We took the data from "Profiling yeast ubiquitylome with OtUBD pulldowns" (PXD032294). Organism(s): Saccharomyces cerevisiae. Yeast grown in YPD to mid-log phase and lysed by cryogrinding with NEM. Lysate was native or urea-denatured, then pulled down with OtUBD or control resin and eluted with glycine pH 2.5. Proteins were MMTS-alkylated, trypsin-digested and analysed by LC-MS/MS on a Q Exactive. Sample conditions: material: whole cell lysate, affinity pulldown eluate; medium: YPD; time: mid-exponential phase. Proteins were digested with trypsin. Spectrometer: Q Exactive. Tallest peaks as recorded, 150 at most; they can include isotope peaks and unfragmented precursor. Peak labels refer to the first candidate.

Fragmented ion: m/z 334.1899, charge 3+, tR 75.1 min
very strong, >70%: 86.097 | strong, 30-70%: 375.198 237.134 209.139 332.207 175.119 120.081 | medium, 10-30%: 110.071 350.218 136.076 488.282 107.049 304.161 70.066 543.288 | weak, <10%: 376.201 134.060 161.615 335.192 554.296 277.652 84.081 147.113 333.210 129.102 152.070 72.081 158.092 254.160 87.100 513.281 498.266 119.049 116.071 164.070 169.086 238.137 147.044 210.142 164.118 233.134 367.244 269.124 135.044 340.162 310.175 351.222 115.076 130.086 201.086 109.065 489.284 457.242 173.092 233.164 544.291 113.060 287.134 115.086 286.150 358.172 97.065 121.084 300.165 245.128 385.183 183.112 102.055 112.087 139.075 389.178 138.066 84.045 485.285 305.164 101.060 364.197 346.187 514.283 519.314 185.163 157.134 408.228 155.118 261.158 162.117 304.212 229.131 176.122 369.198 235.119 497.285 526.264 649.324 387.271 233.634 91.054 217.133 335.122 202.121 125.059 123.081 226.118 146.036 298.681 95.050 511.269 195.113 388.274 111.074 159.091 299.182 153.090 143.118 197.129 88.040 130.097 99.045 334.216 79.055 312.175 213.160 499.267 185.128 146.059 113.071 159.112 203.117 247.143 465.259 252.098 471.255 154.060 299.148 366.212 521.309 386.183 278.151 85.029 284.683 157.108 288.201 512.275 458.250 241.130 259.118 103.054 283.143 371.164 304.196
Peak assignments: y1 147.113, y2 261.158, y3 375.198, y4 488.282, b4 513.281, y1-H2O 129.102, y1-NH3 130.086, y3-NH3 358.172, y4-NH3 471.255, a4 485.285, Imm-E-H2O 84.045, Imm-K-NH3 84.081, Imm-L/I 86.097, Imm-E 102.055, Imm-R-NH3 112.087, Imm-L/I M+1 87.100, y3 M+1 376.201, y4 M+1 489.284, b4 M+1 514.283
What it could be:
  RINELNNK 85%
Mods: none
Chemical formula: C41H73N15O14
Precursor error: +1.7 ppm
Explained intensity: 28%
Protein: Guanine nucleotide-binding protein subunit gamma (STE18, P18852)
Taxon: Saccharomyces cerevisiae
Measured neutral mass: 999.548 Da
Residues whose order the peaks leave open: R1-E4